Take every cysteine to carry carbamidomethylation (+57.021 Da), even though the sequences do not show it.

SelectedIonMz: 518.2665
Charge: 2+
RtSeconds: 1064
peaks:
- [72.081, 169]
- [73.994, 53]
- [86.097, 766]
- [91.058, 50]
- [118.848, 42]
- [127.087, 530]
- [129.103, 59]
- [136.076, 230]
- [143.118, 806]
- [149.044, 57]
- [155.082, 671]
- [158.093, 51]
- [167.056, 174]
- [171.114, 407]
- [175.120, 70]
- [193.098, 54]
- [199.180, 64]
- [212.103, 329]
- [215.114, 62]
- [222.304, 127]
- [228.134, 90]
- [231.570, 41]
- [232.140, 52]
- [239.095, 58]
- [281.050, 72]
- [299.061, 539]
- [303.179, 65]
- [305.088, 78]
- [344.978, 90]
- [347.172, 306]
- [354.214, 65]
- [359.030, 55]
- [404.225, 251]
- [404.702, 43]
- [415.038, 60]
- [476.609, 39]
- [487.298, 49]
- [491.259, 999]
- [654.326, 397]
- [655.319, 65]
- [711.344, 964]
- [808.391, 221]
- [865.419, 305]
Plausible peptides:
  GLGPGYSTAGR: firm, 99%
Elemental formula: C44H70N14O15
Mass error: +3.8 ppm
Cleavages seen: 9 of 10
Protein: Interferon-related developmental regulator N-terminal domain-containing protein (SMACR_07832, A0A8S8ZRL4)
Species: Sordaria macrospora
Observed mass: 1034.518 Da
Marked peaks: y_1+ (175.120), y_2+ (232.140), y_3+ (303.179), y_4+ (404.225), y_5+ (491.259), y_6+ (654.326), y_7+ (711.344), y_8+ (808.391), y_8++ (404.702), y_9+ (865.419), b_2+ (171.114), b_3+ (228.134), y_1-NH3+ (158.093), y_2-NH3+ (215.114), y_7-H2O++ (347.172), a_2+ (143.118), internal GP-CO (127.087), internal GP (155.082), internal GPG (212.103), L/I immonium (86.097), Y immonium (136.076)

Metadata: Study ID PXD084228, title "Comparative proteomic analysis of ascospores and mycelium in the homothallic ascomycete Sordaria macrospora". This one is from Sordaria macrospora. Experimental condition: genotype: wild type; medium: SWG medium. Peptides were produced with trypsin as the protease. Mass spectrometer Q Exactive HF, fragmentation HCD.